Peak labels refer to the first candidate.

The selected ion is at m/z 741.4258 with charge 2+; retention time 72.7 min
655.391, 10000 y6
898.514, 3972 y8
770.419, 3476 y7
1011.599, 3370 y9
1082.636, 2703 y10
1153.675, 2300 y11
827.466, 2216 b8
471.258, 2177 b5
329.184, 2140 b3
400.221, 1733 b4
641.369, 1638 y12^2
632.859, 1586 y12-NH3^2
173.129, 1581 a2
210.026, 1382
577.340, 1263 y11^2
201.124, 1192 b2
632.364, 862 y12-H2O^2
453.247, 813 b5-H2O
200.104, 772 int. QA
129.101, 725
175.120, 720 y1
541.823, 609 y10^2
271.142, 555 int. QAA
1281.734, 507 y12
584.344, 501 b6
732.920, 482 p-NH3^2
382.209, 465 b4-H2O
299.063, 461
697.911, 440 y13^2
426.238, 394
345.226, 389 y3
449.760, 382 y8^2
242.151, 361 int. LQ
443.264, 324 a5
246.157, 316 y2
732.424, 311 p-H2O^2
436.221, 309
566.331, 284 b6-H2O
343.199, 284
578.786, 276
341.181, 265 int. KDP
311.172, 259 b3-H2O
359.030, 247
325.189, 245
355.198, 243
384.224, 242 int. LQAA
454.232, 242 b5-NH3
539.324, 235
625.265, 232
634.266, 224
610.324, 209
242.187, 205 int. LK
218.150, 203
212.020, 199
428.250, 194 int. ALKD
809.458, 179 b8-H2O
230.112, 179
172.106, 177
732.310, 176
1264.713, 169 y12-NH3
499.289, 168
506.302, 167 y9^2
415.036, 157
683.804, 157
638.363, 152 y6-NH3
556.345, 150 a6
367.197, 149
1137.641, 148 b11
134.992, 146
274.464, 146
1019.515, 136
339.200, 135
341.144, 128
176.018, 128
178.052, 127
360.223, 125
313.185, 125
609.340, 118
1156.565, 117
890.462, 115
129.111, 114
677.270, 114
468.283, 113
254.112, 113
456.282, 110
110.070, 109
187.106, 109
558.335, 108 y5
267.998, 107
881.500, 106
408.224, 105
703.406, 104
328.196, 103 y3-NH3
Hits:
  SLQAALKDPNVVAR, probability 99%
Mods: none | Precursor error: +0.6 ppm | Explained intensity: 84% | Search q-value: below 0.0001 | Measured neutral mass: 1480.837 Da | Order taken from the database: N10-V11

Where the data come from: Digestion: trypsin. Note that the instrument was Q Exactive.